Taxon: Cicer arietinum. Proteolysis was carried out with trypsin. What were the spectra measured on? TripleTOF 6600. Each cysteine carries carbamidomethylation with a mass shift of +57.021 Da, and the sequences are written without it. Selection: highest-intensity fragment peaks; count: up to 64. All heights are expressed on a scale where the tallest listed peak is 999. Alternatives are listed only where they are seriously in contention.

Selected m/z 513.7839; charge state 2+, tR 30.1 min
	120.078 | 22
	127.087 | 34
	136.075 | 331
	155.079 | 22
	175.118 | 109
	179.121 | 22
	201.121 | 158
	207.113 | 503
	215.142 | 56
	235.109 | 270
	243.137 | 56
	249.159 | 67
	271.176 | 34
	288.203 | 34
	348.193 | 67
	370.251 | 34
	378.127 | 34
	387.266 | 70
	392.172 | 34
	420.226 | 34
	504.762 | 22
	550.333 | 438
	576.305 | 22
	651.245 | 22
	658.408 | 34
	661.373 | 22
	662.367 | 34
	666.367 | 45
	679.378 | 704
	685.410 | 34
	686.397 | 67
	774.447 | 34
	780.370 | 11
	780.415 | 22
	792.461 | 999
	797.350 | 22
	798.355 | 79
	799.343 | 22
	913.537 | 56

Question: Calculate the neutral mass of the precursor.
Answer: By the relation M = (m/z − 1.00728) × 2, M is 1025.553 Da.

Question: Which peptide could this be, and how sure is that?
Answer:
  AYLEYVLR, probability 99%

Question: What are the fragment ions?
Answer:
175.12  y1
288.20  y2
387.27  y3
550.33  y4
679.38  y5
792.46  y6
235.11  b2
348.19  b3
271.18  y2-NH3
661.37  y5-H2O
774.45  y6-H2O
207.11  a2
136.08  imm(Y)

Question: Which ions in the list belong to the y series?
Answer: y1, y2, y3, y4, y5 and y6.

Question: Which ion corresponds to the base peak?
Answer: m/z 792.461 = y6; the last 6 residues (LEYVLR), charge 1+.